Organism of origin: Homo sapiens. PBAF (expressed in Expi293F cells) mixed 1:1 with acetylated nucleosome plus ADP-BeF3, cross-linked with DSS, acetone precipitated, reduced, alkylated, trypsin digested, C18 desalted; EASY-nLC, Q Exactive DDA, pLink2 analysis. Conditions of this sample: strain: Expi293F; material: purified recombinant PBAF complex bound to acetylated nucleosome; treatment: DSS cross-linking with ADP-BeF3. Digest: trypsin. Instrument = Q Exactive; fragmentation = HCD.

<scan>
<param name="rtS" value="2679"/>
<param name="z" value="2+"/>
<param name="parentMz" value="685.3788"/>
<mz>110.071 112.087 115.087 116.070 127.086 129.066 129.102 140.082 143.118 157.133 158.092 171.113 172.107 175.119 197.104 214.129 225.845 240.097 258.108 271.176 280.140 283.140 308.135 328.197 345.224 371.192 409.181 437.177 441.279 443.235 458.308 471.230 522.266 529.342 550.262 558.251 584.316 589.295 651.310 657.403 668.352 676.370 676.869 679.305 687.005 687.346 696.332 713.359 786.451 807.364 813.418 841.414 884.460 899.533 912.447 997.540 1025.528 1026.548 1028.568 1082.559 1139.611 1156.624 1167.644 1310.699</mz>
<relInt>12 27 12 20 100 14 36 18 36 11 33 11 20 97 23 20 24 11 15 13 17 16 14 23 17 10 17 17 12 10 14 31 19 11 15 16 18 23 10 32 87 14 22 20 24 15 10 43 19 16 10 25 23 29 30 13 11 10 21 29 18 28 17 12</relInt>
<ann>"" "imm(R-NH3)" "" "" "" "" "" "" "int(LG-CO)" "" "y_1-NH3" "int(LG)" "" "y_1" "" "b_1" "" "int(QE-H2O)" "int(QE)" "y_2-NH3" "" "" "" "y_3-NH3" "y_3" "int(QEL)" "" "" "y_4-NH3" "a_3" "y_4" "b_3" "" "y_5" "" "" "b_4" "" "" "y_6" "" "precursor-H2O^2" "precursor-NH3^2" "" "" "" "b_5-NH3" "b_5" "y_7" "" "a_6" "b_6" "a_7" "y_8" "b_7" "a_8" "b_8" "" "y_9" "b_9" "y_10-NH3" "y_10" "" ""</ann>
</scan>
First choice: [Carbamidomethyl]-RQELEQALGIR
Probability: 0.90
Mods: carbamidomethylation on the N-terminus
Formula: C57H100N20O19
Calculated mass: 1368.7474 Da
Precursor mass error: -3.1 ppm
Intensity explained: 55%
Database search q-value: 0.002
Measured neutral mass: 1368.743 Da
Residues the ladder does not order: none